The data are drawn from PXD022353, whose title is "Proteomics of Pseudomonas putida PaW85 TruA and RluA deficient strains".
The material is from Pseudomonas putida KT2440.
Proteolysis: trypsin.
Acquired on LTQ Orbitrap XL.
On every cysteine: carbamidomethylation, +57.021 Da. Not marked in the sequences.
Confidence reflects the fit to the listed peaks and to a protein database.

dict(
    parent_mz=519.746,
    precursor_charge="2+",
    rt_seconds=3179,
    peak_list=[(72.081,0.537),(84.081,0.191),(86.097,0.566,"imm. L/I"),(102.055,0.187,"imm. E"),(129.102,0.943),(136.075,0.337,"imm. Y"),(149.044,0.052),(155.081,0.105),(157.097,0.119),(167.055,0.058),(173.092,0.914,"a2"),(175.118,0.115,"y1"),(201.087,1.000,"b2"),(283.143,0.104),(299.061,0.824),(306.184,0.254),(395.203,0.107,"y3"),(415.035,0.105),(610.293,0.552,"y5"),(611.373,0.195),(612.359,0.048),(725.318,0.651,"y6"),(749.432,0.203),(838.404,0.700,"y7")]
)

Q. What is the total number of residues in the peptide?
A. A total of 9 residues.

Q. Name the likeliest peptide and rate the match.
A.
#1 AELDSQGYR [very strong, 99%]

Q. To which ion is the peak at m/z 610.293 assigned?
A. The ion observed at m/z 610.293 is y5. It represents the last 5 residues (SQGYR), charge 1+.

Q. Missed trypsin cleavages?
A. Missed cleavages: none.